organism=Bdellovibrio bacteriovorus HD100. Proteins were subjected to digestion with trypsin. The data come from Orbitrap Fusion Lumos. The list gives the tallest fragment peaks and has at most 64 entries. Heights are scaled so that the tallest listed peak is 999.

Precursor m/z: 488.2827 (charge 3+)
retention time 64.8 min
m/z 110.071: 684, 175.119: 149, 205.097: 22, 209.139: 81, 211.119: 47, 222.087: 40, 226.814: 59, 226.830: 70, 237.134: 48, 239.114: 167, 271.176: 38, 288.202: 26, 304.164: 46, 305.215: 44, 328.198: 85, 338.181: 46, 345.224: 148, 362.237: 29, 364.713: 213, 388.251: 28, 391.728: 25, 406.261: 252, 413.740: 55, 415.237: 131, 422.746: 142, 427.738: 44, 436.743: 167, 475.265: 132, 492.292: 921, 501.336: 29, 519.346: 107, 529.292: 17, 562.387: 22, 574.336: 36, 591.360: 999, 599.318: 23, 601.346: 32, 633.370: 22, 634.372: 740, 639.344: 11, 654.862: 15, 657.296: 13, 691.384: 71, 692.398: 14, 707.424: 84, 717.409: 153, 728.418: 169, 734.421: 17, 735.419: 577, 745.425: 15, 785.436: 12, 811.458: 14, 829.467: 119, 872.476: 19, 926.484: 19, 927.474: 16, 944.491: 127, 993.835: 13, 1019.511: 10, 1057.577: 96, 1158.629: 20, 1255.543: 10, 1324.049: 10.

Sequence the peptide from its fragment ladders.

The precursor at m/z 488.2827 with charge 3+ has a neutral mass of 1461.826 Da.

y ladder (C-terminus first), start = water + proton (19.018):
y1 175.119: +156.101 = R
y2 288.202: +113.083 = L/I
y3 345.224: +57.022 = G
y4 492.292: +147.068 = F
y5 591.360: +99.068 = V
y6 728.418: +137.058 = H
y7 829.467: +101.049 = T
y8 944.491: +115.024 = D
y9 1057.577: +113.086 = L/I
Beyond the last y ion, up to the whole peptide (MH+): 405.26 = T with the terminal +304.21

b ions, from the N-terminus, starting at a proton (1.007):
b1 406.261: +405.254 = T with the terminal +304.21
b2 519.346: +113.085 = L/I
b3 634.372: +115.026 = D
b4 735.419: +101.047 = T
b5 872.476: +137.057 = H

The peptide assignment is [TMTpro]-TIDTHVFGLR, for which the calculated mass is 1461.826 Da. The masses do not tell L from I, so that choice is not read from the ladders.

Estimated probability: 99%
Annotation: y1 at 175.119, y2 at 288.202, y3 at 345.224, y4 at 492.292, y5 at 591.360, y6 at 728.418, y6++ at 364.713, y7 at 829.467, y7++ at 415.237, y8 at 944.491, y9 at 1057.577, y9++ at 529.292, b1 at 406.261, b2 at 519.346, b3 at 634.372, b4 at 735.419, b5 at 872.476, b5++ at 436.743, y2-NH3 at 271.176, y3-NH3 at 328.198, y4-NH3 at 475.265, y5-NH3 at 574.336, y7-H2O at 811.458, y8-H2O at 926.484, y8-NH3 at 927.474, b2-H2O at 501.336, b4-H2O at 717.409, b5-H2O++ at 427.738, a4 at 707.424, int FG at 205.097, int HV-CO at 209.139, int TH-CO at 211.119, int HV at 237.134, int TH at 239.114, int VFG at 304.164, int THV at 338.181, imm(H) at 110.071, intact tag at 305.215